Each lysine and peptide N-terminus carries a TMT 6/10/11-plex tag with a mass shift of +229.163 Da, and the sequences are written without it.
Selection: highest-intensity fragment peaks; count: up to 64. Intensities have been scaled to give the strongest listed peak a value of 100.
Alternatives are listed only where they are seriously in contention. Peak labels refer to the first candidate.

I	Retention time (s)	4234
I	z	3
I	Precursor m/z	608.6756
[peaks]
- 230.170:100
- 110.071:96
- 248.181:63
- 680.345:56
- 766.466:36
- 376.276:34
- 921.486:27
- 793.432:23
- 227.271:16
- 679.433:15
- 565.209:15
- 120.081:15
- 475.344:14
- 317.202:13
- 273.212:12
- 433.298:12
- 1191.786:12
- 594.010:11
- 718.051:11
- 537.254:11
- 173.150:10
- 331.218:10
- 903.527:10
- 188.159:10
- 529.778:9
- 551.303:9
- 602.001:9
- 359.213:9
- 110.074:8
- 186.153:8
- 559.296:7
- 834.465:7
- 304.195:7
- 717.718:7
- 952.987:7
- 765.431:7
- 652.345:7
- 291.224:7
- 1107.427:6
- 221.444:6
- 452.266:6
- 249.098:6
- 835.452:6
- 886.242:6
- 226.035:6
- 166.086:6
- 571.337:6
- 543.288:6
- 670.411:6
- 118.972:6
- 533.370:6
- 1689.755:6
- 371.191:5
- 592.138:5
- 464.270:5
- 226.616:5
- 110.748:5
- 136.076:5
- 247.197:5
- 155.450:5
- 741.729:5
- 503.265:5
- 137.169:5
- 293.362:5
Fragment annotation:
376.28 y(1)
475.34 y(2)
679.43 y(4)
766.47 y(5)
903.53 y(6)
452.27 y(6)²⁺
317.20 b(1)
551.30 b(3)
680.35 b(4)
793.43 b(5)
921.49 b(6)
529.78 b(7)²⁺
765.43 a(5)
371.19 int(EIQ)
110.07 imm. H
120.08 imm. F
230.17 cleaved tag
Proposed sequence: SSFEIQHSGFVK - 99%
Formula: C78[13C]8H132N18[15N]2O23 | Backbone bonds with an ion: 9 of 11 | Source protein: E3 ubiquitin-protein ligase TRIP12 (TRIP12, Q14669) | Order taken from the database: S2-F3, G9-F10

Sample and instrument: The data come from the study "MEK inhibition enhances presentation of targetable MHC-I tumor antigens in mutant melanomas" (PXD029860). Source organism: Homo sapiens. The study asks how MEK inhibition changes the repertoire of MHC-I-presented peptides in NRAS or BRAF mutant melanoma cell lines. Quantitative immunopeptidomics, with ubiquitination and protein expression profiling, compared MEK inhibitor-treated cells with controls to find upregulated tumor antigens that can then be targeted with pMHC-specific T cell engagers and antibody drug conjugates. Experimental condition: strain: SK-MEL-28; material: melanoma cells. Proteolytic enzyme: trypsin. Fragmentation: HCD; instrument: Orbitrap Exploris 480.